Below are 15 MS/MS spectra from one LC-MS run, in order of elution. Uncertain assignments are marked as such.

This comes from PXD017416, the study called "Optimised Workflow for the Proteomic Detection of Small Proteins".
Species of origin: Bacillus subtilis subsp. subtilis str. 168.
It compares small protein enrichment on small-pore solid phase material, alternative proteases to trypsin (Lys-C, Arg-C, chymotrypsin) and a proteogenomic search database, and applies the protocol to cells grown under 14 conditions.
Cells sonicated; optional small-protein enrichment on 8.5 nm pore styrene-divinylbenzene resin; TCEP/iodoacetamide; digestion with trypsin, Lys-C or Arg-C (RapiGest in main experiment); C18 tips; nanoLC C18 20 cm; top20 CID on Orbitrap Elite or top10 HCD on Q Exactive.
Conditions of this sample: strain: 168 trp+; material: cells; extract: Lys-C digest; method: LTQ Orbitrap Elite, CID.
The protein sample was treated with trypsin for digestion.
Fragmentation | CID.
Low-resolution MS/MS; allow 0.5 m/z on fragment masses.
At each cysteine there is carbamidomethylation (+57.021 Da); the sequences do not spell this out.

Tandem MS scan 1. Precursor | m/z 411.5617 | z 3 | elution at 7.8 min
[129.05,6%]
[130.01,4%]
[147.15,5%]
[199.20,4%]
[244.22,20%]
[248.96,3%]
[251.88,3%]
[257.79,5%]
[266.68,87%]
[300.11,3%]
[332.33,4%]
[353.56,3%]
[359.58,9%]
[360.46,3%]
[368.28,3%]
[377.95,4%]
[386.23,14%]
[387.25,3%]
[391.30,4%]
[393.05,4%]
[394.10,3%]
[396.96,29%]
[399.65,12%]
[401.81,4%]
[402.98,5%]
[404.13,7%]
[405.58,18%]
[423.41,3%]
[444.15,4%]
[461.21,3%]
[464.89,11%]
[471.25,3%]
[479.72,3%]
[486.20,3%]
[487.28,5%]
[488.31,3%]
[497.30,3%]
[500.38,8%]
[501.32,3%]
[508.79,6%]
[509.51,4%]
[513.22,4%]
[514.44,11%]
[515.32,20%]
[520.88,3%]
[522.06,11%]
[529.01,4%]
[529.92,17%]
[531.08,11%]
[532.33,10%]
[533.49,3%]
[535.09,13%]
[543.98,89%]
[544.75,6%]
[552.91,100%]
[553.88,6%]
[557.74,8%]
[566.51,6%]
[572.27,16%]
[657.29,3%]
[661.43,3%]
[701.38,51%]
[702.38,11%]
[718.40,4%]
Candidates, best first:
* TARSVGEARASK, 0.99
Modified residues: none
Monoisotopic mass: 1231.6633 Da
Mass error: -0.0 ppm
Share of listed intensity explained: 48%
Ions assigned: y1 at 147.15 | y4 at 461.21 | y5^2 at 266.68 | y6 at 661.43 | y7 at 718.40 | y7^2 at 359.58 | b5 at 515.32 | b6 at 572.27 | b7 at 701.38 | b9^2 at 464.89 | b11^2 at 543.98 | y5-18 at 514.44 | b5-18 at 497.30 | b11-18^2 at 535.09 | precursor-18^3 at 405.58 | b7 iso1 at 702.38

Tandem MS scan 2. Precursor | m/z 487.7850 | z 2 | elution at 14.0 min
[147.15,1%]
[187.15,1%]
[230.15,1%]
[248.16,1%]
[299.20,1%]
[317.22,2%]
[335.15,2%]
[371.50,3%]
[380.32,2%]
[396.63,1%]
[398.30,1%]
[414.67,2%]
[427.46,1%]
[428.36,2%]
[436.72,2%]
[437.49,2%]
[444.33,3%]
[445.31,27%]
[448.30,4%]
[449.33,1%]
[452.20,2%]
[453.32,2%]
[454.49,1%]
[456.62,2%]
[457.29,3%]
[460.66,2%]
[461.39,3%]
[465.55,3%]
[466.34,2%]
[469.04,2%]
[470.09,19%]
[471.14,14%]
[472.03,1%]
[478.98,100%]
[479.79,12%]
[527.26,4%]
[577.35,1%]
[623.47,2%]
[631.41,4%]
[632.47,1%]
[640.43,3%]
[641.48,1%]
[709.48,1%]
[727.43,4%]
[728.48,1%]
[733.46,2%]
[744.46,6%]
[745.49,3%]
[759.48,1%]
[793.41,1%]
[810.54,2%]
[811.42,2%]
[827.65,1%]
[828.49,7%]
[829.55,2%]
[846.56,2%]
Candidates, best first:
* QIRELSTK, 0.99
Modified residues: none
Monoisotopic mass: 973.5556 Da
Mass error: -0.2 ppm
Share of listed intensity explained: 45%
Ions assigned: y3 at 335.15 | y4 at 448.30 | b4 at 527.26 | b5 at 640.43 | b6 at 727.43 | b3-18 at 380.32 | b7-18 at 810.54 | b7-17 at 811.42 | precursor-18^2 at 478.98 | y4 iso1 at 449.33 | b5 iso1 at 641.48 | b6 iso1 at 728.48

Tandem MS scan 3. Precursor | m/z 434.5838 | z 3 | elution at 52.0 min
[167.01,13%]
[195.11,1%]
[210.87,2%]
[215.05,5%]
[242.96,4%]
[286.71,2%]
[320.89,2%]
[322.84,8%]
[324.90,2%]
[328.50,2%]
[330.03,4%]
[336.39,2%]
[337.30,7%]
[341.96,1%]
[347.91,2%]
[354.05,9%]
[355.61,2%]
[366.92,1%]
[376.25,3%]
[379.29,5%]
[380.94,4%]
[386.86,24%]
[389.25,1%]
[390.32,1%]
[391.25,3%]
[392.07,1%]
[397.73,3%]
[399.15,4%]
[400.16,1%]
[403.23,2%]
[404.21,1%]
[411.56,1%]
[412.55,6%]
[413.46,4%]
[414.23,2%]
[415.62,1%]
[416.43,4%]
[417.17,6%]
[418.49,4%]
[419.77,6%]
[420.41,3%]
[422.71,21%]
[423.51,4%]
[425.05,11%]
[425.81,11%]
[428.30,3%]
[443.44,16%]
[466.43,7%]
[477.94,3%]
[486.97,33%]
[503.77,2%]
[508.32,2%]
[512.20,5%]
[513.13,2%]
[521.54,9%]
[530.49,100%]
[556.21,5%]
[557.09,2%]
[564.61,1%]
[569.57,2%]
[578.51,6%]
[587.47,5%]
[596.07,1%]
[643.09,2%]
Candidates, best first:
* (-17.03)-QMSSLVTRRLK, 0.99
Modified residues: cyclisation to pyroglutamate on the N-terminus
Monoisotopic mass: 1300.7285 Da
Mass error: +0.8 ppm
Share of listed intensity explained: 51%
Ions assigned: y3 at 416.43 | y5^2 at 337.30 | y6^2 at 386.86 | y7^2 at 443.44 | y8^2 at 486.97 | y9^2 at 530.49 | y9^3 at 354.05 | b3 at 330.03 | b4 at 417.17 | y9-18^2 or b9^2 at 521.54

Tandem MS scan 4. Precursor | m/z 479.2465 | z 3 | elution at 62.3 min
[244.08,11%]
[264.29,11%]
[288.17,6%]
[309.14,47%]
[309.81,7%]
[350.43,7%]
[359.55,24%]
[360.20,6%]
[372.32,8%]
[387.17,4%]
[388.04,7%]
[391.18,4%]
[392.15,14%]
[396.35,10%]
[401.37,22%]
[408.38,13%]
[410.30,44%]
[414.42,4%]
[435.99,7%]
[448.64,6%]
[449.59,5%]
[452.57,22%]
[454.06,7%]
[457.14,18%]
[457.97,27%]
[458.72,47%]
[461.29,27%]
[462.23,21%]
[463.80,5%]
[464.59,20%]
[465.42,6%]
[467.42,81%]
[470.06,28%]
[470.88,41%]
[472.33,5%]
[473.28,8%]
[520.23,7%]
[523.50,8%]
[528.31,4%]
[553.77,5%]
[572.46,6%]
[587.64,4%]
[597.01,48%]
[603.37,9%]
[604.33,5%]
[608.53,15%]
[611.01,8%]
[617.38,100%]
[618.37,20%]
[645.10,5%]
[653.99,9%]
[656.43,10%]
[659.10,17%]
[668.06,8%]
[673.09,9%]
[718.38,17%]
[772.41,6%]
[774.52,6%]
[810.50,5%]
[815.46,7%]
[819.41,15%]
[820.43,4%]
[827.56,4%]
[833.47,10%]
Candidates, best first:
* TTRLMDTPEFPK, 0.99
Modified residues: none
Monoisotopic mass: 1434.7177 Da
Mass error: -0.0 ppm
Share of listed intensity explained: 47%
Ions assigned: y2 at 244.08 | y3 at 391.18 | y4 at 520.23 | y5 at 617.38 | y5^2 at 309.14 | y7 at 833.47 | y11^2 at 668.06 | b4 at 472.33 | b5 at 603.37 | b7 at 819.41 | b7^2 at 410.30 | b8^2 at 458.72 | b9^2 at 523.50 | b10^2 at 597.01 | y7-18^2 at 408.38 | b7-18^2 at 401.37 | y6^2 or b6^2 at 359.55 | y6 or b6 at 718.38 | b5 iso1 at 604.33 | y5 iso1 at 618.37 | b7 iso1 at 820.43

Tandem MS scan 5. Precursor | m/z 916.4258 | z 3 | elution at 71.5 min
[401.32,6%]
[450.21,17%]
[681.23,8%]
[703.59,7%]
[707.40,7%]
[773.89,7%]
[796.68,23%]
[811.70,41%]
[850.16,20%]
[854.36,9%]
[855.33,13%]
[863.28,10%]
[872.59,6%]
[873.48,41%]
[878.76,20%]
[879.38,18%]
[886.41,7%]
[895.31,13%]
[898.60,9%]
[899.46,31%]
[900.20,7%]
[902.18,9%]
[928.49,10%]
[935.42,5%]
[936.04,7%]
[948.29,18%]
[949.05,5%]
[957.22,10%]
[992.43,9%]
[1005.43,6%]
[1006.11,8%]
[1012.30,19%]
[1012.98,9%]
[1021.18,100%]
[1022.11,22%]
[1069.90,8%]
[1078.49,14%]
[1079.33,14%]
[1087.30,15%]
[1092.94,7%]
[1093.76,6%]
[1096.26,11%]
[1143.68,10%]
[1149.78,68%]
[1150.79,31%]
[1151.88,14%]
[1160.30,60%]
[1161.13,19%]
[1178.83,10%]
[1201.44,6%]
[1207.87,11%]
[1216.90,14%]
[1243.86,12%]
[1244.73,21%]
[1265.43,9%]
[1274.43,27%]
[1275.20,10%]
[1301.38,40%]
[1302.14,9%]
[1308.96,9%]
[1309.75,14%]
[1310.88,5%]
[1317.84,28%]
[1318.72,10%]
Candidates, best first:
* ISDIYDGEGITSSRRTVSNMDGMDK, 0.90
Modified residues: none
Monoisotopic mass: 2746.2538 Da
Mass error: +0.6 ppm
Share of listed intensity explained: 48%
Ions assigned: y4 at 450.21 | y16^2 at 899.46 | y18^2 at 992.43 | y19^2 at 1021.18 | y19^3 at 681.23 | y20^2 at 1078.49 | y21^2 at 1160.30 | y21^3 at 773.89 | y22^2 at 1216.90 | y22^3 at 811.70 | y23^2 at 1274.43 | y24^2 at 1317.84 | b6 at 707.40 | b21^2 at 1149.78 | b23^2 at 1243.86 | b24^2 at 1301.38 | y8-18 at 879.38 | a4 at 401.32

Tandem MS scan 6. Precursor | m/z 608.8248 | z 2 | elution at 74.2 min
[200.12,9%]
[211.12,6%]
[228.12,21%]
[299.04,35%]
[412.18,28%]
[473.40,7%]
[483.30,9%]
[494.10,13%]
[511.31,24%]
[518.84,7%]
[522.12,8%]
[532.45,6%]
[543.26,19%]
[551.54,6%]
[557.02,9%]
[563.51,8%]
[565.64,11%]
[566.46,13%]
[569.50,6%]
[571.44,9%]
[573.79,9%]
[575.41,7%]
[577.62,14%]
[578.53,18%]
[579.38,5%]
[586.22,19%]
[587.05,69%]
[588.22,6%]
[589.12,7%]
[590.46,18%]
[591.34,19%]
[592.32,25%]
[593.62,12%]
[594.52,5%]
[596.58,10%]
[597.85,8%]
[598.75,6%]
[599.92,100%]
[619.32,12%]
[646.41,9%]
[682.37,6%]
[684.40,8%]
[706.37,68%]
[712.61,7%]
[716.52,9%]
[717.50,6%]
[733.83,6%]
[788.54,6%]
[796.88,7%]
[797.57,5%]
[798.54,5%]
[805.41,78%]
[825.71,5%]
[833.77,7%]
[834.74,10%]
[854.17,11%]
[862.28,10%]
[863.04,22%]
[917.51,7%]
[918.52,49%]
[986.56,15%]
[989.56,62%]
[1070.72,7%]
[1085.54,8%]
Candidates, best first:
* NLALVSDDIEK, 0.99
Modified residues: none
Monoisotopic mass: 1215.6347 Da
Mass error: +0.3 ppm
Share of listed intensity explained: 48%
Ions assigned: y5 at 619.32 | y6 at 706.37 | y7 at 805.41 | y8 at 918.52 | y9 at 989.56 | b2 at 228.12 | b3 at 299.04 | b4 at 412.18 | b5 at 511.31 | y10-17 at 1085.54 | b2-17 at 211.12 | a2 at 200.12 | a5 at 483.30 | precursor-18^2 at 599.92

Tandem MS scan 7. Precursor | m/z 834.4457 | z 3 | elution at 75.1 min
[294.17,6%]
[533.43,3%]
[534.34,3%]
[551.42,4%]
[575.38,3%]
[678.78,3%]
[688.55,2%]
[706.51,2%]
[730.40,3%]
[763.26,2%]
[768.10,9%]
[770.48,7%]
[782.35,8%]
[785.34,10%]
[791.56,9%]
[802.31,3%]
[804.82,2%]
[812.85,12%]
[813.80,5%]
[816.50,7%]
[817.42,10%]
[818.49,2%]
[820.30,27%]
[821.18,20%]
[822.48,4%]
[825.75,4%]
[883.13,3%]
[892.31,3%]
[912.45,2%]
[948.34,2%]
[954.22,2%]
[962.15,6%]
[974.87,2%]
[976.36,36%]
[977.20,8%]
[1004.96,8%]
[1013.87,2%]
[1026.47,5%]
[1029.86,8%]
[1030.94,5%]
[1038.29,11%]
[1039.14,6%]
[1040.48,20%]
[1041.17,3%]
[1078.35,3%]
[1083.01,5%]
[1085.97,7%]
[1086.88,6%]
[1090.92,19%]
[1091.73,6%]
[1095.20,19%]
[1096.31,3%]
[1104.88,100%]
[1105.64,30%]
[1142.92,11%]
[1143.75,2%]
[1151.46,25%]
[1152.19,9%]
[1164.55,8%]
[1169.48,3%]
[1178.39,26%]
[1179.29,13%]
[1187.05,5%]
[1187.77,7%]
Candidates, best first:
* TVILSTGARWRNVNVPGEQEFK, 0.98
Modified residues: none
Monoisotopic mass: 2500.3187 Da
Mass error: -1.4 ppm
Share of listed intensity explained: 43%
Ions assigned: y2 at 294.17 | y4 at 551.42 | y18^2 at 1038.29 | y20^2 at 1151.46 | y20^3 at 768.10 | b14^2 at 785.34 | b16^2 at 883.13 | b18^2 at 976.36 | b19^2 at 1040.48 | b20^2 at 1104.88 | b21^2 at 1178.39 | y7-17 at 817.42 | y7-17 iso1 at 818.49

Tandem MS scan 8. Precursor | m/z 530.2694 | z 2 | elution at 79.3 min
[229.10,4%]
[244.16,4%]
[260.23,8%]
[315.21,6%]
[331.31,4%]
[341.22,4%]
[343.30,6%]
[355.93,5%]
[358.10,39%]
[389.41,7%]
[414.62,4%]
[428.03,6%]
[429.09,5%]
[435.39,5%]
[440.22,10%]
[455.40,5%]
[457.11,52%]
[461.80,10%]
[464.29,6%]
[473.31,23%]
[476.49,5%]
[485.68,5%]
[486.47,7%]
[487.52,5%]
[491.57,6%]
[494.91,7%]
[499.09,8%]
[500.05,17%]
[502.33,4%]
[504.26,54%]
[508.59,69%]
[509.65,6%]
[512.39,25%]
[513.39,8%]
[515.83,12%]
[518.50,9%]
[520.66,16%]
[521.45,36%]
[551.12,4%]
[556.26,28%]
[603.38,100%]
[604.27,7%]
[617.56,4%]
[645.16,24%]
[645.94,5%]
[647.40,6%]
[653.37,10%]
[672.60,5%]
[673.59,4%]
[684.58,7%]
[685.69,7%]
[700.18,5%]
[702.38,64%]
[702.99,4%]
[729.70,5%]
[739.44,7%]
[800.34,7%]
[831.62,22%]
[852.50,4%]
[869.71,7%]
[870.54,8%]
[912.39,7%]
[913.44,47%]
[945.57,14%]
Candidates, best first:
* NENVDVELK, 0.70
* NENVVDELK, 0.25
These differ by one swap of neighbours.
Ions assigned (best match): y2 at 260.23 | y5 at 603.38 | y6 at 702.38 | y8 at 945.57 | y8^2 at 473.31 | b2 at 244.16 | b3 at 358.10 | b4 at 457.11 | b7 at 800.34 | b8 at 913.44 | b3-17 at 341.22 | b4-17 at 440.22 | b6-18 at 653.37 | precursor-18^2 at 521.45 | y5 iso1 at 604.27

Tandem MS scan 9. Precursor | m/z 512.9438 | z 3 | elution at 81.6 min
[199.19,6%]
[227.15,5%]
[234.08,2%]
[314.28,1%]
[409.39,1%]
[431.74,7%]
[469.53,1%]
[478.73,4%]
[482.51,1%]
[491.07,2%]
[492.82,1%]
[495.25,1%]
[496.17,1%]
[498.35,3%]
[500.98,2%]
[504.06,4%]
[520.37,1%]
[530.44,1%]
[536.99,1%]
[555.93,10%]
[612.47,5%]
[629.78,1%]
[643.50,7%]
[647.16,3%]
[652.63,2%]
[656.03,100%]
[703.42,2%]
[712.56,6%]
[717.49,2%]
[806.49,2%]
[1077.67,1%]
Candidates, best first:
* LLSLAGAYWRGDSK, 0.90
Modified residues: none
Monoisotopic mass: 1535.8096 Da
Mass error: -0.0 ppm
Share of listed intensity explained: 77%
Ions assigned: y2 at 234.08 | y10^2 at 555.93 | y11^2 at 612.47 | y12^2 at 656.03 | y13^2 at 712.56 | b2 at 227.15 | b5 at 498.35 | b12^2 at 652.63 | b12-18^2 at 643.50 | a2 at 199.19

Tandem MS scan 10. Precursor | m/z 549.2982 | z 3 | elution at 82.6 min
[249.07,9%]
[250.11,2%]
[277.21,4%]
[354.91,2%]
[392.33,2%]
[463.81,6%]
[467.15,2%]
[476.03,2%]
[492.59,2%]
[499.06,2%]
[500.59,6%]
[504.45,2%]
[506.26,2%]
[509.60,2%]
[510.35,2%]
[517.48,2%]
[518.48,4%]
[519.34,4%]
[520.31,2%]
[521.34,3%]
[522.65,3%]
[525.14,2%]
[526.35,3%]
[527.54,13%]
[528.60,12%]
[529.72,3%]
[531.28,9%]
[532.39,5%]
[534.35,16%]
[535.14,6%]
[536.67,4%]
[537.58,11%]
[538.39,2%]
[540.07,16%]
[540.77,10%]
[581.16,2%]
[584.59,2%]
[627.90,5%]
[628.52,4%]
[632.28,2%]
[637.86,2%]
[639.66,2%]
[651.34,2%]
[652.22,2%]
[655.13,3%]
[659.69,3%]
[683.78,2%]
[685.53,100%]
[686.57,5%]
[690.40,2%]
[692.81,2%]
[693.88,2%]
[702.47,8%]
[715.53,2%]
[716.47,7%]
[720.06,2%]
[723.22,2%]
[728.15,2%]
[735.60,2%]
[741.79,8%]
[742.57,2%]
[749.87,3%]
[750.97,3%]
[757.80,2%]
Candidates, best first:
* YIDERIGLEALPEK, 0.95
Modified residues: none
Monoisotopic mass: 1644.8723 Da
Mass error: +0.3 ppm
Share of listed intensity explained: 34%
Ions assigned: y11^2 at 627.90 | y12^2 at 685.53 | b2 at 277.21 | b4 at 521.34 | a2 at 249.07

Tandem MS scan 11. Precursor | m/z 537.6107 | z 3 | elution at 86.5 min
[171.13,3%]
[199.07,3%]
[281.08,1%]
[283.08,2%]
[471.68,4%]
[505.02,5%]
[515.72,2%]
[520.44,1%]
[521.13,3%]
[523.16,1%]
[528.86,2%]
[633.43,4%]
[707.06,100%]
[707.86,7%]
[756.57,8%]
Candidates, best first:
* VVFCRVDFNVPMK, 0.90
Modified residues: only the fixed ones
Monoisotopic mass: 1609.8109 Da
Mass error: -0.4 ppm
Share of listed intensity explained: 84%
Ions assigned: y10^2 at 633.43 | y11^2 at 707.06 | y11^3 at 471.68 | y12^2 at 756.57 | b2 at 199.07 | a2 at 171.13

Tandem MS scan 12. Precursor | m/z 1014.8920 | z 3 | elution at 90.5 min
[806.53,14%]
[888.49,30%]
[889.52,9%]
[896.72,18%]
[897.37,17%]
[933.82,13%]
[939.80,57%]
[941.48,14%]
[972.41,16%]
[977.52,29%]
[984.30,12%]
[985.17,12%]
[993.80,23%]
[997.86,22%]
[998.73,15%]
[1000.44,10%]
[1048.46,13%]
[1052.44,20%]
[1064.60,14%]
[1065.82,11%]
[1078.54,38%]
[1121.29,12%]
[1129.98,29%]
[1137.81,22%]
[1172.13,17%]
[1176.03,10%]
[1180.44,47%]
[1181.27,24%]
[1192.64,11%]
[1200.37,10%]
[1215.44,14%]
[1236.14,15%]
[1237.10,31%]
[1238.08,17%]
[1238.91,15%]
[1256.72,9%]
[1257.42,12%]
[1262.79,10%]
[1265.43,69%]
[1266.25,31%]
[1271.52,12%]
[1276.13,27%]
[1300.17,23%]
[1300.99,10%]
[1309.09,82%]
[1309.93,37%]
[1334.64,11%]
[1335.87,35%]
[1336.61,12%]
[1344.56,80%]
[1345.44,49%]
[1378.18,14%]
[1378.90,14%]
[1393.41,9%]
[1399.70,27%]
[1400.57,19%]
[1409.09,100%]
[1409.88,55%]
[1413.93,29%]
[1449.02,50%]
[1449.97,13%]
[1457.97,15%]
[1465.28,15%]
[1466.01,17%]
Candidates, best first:
* ILEASGLTYTIIRPGGLRNEPGTGTVSAAK, 0.99
Modified residues: none
Monoisotopic mass: 3041.6509 Da
Mass error: +1.1 ppm
Share of listed intensity explained: 41%
Ions assigned: y10 at 888.49 | y17^2 at 806.53 | y20^2 at 997.86 | y23^2 at 1180.44 | y24^2 at 1237.10 | y25^2 at 1265.43 | y26^2 at 1309.09 | y27^2 at 1344.56 | y28^2 at 1409.09 | y28^3 at 939.80 | y29^2 at 1465.28 | b20^2 at 1078.54 | b29^2 at 1449.02 | y10 iso1 at 889.52

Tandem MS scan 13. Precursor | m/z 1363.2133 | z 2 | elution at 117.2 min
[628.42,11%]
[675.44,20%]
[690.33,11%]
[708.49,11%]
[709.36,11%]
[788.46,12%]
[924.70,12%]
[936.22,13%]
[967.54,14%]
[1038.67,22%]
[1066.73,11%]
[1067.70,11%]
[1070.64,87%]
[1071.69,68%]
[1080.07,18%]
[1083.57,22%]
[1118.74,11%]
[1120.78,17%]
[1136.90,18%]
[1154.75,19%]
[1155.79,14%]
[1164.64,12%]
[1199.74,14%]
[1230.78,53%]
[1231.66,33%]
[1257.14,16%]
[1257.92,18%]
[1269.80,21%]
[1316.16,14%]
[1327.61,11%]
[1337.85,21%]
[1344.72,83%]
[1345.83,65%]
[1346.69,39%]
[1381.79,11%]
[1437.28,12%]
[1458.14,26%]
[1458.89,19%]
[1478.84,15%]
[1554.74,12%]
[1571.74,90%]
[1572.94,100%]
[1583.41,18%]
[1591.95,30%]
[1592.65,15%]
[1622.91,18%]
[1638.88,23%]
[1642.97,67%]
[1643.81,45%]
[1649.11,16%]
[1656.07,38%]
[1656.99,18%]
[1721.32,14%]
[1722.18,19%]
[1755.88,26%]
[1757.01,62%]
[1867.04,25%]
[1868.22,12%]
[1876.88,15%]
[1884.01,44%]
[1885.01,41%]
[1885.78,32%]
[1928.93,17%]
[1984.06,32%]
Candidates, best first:
* VTEEGNLVQLANLNCPGQIVISGTAK, 0.90
Modified residues: only the fixed ones
Monoisotopic mass: 2724.4116 Da
Mass error: +0.2 ppm
Share of listed intensity explained: 61%
Ions assigned: y7 at 675.44 | y8 at 788.46 | y11 at 1070.64 | y12 at 1230.78 | y13 at 1344.72 | y15 at 1571.74 | y16 at 1642.97 | y17 at 1755.88 | y18 at 1884.01 | b10 at 1083.57 | b11 at 1154.75 | b13 at 1381.79 | b15 at 1656.07 | y13-17 at 1327.61 | y15-17 at 1554.74 | y18-17 at 1867.04 | b10-17 at 1066.73 | b14-17 at 1478.84 | b15-17 at 1638.88 | y11 iso1 at 1071.69 | b11 iso1 at 1155.79 | y12 iso1 at 1231.66 | y13 iso1 at 1345.83 | y15 iso1 at 1572.94 | y16 iso1 at 1643.81 | b15 iso1 at 1656.99 | y18-17 iso1 at 1868.22 | y18 iso1 at 1885.01

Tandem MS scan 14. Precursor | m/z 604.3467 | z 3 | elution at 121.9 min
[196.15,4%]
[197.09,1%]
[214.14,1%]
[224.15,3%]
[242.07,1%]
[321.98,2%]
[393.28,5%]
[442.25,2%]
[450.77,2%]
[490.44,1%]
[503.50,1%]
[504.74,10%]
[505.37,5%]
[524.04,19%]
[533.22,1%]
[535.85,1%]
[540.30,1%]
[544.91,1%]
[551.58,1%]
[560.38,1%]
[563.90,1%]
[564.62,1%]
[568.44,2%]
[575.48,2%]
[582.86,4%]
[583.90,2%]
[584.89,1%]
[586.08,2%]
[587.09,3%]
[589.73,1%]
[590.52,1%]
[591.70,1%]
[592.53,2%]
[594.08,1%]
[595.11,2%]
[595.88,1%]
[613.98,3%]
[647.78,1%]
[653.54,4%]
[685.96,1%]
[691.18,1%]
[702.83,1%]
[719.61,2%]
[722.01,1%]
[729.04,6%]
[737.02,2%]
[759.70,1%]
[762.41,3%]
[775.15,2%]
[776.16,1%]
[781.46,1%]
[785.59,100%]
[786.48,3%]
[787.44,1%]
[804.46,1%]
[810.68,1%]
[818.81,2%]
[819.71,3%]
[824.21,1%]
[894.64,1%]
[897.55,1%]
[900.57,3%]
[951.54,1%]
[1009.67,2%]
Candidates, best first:
* QLPFVRGLDPLWIEK, 0.99
Modified residues: none
Monoisotopic mass: 1810.0141 Da
Mass error: +2.3 ppm
Share of listed intensity explained: 61%
Ions assigned: y4 at 575.48 | y6 at 785.59 | y6^2 at 393.28 | y7 at 900.57 | y10^2 at 613.98 | y12^2 at 737.02 | y13^3 at 524.04 | b2-18 at 224.15 | b9-18^2 at 504.74 | y6 iso1 at 786.48

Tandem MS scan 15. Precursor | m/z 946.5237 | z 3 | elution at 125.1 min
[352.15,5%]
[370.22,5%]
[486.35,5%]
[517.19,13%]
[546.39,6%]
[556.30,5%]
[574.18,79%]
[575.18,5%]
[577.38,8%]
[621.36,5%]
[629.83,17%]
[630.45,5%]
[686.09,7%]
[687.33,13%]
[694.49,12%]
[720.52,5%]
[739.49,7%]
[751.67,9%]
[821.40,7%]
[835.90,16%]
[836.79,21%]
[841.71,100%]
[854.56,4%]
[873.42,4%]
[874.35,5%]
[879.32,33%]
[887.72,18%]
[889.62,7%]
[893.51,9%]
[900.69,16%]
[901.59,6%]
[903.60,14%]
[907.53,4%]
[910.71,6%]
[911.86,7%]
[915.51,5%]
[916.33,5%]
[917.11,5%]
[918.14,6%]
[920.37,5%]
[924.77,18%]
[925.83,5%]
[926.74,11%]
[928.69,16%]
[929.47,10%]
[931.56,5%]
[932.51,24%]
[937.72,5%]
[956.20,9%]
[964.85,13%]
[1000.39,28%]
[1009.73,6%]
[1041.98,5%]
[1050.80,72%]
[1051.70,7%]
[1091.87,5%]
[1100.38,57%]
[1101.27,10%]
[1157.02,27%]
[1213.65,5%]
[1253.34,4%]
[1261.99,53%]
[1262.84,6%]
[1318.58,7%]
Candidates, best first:
* TTLPLLVTAQQGLNEPRYPSLPGIMK, 0.99
Modified residues: none
Monoisotopic mass: 2836.5521 Da
Mass error: -1.0 ppm
Share of listed intensity explained: 52%
Ions assigned: y11^2 at 629.83 | y12^2 at 694.49 | y13^2 at 751.67 | y15^2 at 836.79 | y16^2 at 900.69 | y17^2 at 964.85 | y18^2 at 1000.39 | y19^2 at 1050.80 | y20^2 at 1100.38 | y21^2 at 1157.02 | y23^2 at 1261.99 | y23^3 at 841.71 | y24^3 at 879.32 | b9 at 910.71 | b17^2 at 917.11 | b6-18 at 621.36 | b7-18 at 720.52